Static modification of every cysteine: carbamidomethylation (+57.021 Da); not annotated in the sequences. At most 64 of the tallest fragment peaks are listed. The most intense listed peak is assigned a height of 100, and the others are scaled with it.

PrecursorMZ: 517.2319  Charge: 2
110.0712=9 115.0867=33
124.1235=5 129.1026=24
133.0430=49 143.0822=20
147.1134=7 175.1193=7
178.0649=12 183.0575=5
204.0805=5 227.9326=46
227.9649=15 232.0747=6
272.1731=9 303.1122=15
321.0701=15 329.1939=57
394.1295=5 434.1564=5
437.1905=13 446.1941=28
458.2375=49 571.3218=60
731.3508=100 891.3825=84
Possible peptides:
1. AACCLEGPR [0.99]
Cleavages seen: 7 of 8
Protein match: 6-phosphogluconolactonase (Pgls, G5B7W0)
Taxon: Heterocephalus glaber
Order not fixed by the main ion series: none
Peak labels: 115.0867 -> a2 | 133.0430 -> immonium C(cam) | 143.0822 -> b2 | 175.1193 -> y1 | 204.0805 -> internal-AC-28 | 232.0747 -> internal-AC | 272.1731 -> y2 | 303.1122 -> b3 | 321.0701 -> internal-CC | 329.1939 -> y3 | 434.1564 -> internal-CCL | 437.1905 -> y7-18^2 | 446.1941 -> y7^2 | 458.2375 -> y4 | 571.3218 -> y5 | 731.3508 -> y6 | 891.3825 -> y7

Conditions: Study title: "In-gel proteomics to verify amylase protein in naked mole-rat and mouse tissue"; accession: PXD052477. The study's record names Mus musculus and Heterocephalus glaber. Recorded for this sample: extract: in-gel tryptic digest. Proteins were digested with trypsin. Fragment spectra were generated by HCD and measured on Orbitrap Exploris 480.